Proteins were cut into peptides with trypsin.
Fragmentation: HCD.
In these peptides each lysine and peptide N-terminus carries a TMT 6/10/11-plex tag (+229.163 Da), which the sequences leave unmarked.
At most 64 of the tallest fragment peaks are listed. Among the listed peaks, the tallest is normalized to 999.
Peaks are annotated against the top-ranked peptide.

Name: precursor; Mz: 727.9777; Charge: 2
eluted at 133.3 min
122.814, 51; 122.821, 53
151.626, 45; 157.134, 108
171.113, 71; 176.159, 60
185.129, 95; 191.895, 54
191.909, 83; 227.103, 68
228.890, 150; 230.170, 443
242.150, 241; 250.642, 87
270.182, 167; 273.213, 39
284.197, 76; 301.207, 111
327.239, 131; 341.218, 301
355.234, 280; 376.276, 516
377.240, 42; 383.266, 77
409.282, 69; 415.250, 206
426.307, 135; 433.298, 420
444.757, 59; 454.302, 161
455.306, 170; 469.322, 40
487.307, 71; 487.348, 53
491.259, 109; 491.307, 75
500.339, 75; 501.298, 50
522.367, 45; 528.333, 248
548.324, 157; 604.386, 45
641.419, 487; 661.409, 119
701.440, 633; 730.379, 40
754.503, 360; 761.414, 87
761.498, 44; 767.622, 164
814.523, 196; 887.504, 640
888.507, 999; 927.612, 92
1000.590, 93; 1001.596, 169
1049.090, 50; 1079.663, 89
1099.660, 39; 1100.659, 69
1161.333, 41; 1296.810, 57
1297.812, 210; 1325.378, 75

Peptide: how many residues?
Number of residues: 9.

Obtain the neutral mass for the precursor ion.
1453.941 Da, where the mass equals 2 times (m/z − 1.00728).

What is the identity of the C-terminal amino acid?
Lysine [K].

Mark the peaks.
230.17 -> cleaved tag | 273.21 -> a1 | 301.21 -> b1 | 341.22 -> int NLL | 376.28 -> y1 | 415.25 -> b2 | 454.30 -> int NLLL | 455.31 -> y6-H2O++ | 491.31 -> y2 | 500.34 -> a3 | 528.33 -> b3 | 604.39 -> y3 | 641.42 -> b4 | 701.44 -> y4 | 754.50 -> b5 | 814.52 -> y5 | 927.61 -> y6 | 1079.66 -> b8

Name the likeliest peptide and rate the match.
1) ANLLLPLDK, 0.90

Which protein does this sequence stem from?
Spermidine/putrescine ABC transporter substrate-binding protein (CYJ91_04350, A0AAP8LX61), residues 100 to 108 (shared; other genes: 1).

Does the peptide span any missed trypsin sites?
No missed cleavages.